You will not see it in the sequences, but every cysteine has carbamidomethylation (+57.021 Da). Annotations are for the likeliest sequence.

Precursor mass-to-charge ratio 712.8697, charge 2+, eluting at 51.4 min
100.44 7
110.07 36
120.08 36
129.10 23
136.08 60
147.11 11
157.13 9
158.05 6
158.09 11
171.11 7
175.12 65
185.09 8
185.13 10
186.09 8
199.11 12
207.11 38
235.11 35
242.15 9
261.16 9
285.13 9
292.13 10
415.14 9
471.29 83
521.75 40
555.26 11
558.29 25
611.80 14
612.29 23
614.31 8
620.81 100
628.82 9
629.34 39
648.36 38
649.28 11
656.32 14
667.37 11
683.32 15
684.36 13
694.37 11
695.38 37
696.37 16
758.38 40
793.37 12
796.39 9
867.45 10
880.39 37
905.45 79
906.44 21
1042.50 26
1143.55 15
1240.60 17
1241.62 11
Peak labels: {"175.12": "y1", "558.29": "y5", "629.34": "y6", "758.38": "y7", "905.45": "y8", "1042.50": "y9", "521.75": "y9++", "1143.55": "y10", "1240.60": "y11", "620.81": "y11++", "656.32": "y12++", "185.13": "b2", "796.39": "b7", "158.09": "y1-NH3", "611.80": "y11-H2O++", "612.29": "y11-NH3++", "157.13": "a2", "171.11": "int. PT-CO", "186.09": "int. GQ", "199.11": "int. PT", "285.13": "int. HF", "110.07": "H immonium", "120.08": "F immonium"}
Peptide call: LAPTHFEAPTGQR
Assignment confidence: almost certain
Formula: C63H97N19O19
Monoisotopic mass: 1423.7208 Da
Order not fixed by the main ion series: P9-Q12

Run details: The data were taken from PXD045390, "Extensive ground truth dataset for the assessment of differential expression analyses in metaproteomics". Digestion was done with trypsin. Fragment spectra were generated by HCD and measured on Orbitrap Exploris 480.